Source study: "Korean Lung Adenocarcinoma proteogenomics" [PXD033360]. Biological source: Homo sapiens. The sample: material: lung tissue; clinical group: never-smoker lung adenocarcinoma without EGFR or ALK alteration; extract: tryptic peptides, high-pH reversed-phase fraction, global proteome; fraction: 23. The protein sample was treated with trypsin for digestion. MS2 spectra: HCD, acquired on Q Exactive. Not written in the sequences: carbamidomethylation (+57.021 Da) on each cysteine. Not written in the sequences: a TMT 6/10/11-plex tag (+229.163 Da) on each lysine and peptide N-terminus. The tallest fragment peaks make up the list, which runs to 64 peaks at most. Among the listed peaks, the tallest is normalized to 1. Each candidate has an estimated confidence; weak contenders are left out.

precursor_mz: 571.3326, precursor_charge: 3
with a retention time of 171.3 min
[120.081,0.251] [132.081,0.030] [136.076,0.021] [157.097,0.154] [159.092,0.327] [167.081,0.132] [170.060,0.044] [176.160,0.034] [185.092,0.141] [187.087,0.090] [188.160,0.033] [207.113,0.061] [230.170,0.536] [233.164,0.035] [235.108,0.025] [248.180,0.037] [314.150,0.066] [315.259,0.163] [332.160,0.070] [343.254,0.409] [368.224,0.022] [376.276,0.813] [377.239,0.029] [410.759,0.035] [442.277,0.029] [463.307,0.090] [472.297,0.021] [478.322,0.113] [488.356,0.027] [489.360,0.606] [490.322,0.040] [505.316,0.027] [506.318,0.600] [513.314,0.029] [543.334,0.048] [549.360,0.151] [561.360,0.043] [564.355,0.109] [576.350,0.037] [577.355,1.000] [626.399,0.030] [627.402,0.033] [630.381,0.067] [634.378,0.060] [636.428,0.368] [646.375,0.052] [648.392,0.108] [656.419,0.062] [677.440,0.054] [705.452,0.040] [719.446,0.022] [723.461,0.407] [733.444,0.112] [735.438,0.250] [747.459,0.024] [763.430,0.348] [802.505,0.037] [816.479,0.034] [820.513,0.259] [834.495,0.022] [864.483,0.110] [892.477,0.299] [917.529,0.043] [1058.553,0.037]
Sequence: LYAWEPSFLK
Match confidence: 99%
Monoisotopic mass: 1710.9751 Da | Precursor error: +0.5 ppm | Matched intensity: 83% | Bonds covered: 9 of 9 | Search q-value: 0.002 | Protein: ATP-binding cassette sub-family C member 3 (ABCC3, O15438) | Observed mass: 1710.976 Da
Peaks accounted for:
[120.081,0.251] [immonium F] [132.081,0.030] [unassigned] [136.076,0.021] [immonium Y] [157.097,0.154] [int. PS-CO] [159.092,0.327] [immonium W] [167.081,0.132] [int. PS-H2O] [170.060,0.044] [unassigned] [176.160,0.034] [unassigned] [185.092,0.141] [int. PS] [187.087,0.090] [unassigned] [188.160,0.033] [unassigned] [207.113,0.061] [int. YA-CO] [230.170,0.536] [whole tag] [233.164,0.035] [unassigned] [235.108,0.025] [int. YA] [248.180,0.037] [unassigned] [314.150,0.066] [int. PSF-H2O] [315.259,0.163] [a1] [332.160,0.070] [int. PSF] [343.254,0.409] [b1] [368.224,0.022] [unassigned] [376.276,0.813] [y1] [377.239,0.029] [unassigned] [410.759,0.035] [y5^2+] [442.277,0.029] [unassigned] [463.307,0.090] [unassigned] [472.297,0.021] [unassigned] [478.322,0.113] [a2] [488.356,0.027] [unassigned] [489.360,0.606] [y2] [490.322,0.040] [unassigned] [505.316,0.027] [unassigned] [506.318,0.600] [b2] [513.314,0.029] [unassigned] [543.334,0.048] [unassigned] [549.360,0.151] [a3] [561.360,0.043] [unassigned] [564.355,0.109] [unassigned] [576.350,0.037] [unassigned] [577.355,1.000] [b3] [626.399,0.030] [unassigned] [627.402,0.033] [unassigned] [630.381,0.067] [unassigned] [634.378,0.060] [unassigned] [636.428,0.368] [y3] [646.375,0.052] [unassigned] [648.392,0.108] [unassigned] [656.419,0.062] [unassigned] [677.440,0.054] [unassigned] [705.452,0.040] [y4-H2O] [719.446,0.022] [unassigned] [723.461,0.407] [y4] [733.444,0.112] [unassigned] [735.438,0.250] [a4] [747.459,0.024] [unassigned] [763.430,0.348] [b4] [802.505,0.037] [y5-H2O] [816.479,0.034] [unassigned] [820.513,0.259] [y5] [834.495,0.022] [unassigned] [864.483,0.110] [a5] [892.477,0.299] [b5] [917.529,0.043] [unassigned] [1058.553,0.037] [b7-H2O]